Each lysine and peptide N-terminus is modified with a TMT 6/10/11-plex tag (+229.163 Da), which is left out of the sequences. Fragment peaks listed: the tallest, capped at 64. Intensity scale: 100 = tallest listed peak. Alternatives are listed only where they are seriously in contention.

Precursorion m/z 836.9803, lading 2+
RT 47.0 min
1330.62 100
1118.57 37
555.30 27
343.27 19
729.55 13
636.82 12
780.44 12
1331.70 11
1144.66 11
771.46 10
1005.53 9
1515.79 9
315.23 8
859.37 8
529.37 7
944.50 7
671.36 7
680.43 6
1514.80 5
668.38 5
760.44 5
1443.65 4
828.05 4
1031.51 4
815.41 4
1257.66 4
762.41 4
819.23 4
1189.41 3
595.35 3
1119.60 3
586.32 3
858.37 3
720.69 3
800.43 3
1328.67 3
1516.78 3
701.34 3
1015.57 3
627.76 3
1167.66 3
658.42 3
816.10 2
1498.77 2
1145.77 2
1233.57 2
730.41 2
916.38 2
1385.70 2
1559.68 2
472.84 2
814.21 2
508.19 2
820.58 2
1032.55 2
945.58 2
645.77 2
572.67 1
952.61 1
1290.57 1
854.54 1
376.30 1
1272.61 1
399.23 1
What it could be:
1. LPDIFEAQ(+0.98)IAGLR, very strong, 99%
Elemental formula: C74[13C]4H126N17[15N]O22
Theoretical neutral mass: 1671.9399 Da
Backbone bonds with an ion: 12 of 12
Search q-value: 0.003
Protein: Keratin, type II cytoskeletal 7 (KRT7, P08729)
Protein's organism: Homo sapiens
Interpreted peaks:
y5	529.37
y6 +Q(+0.98)	658.42
y7 +A	729.55
y8 +E	858.37
y9 +F	1005.53
y10 +I	1118.57
y11 +D	1233.57
y12 +P	1330.62
b1 +L	343.27
b3 +PD	555.30
b4 +I	668.38
b5 +F	815.41
b6 +E	944.50
b7 +A	1015.57
b8 +Q(+0.98)	1144.66
b9 +I	1257.66
b10 +A	1328.67
b11 +G	1385.70
b12 +L	1498.77
y4-NH3	399.23
a1	315.23
prec-H2O^2+	828.05
y7 isotope	730.41
b6 isotope	945.58
y10 isotope	1119.60
b8 isotope	1145.77
y12 isotope	1331.70

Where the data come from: The origin of the sample is Homo sapiens. Proteins were subjected to digestion with trypsin. Precursors were fragmented using CID; instrument: Orbitrap Fusion Lumos. MS2 resolution: low (0.5 m/z tolerance).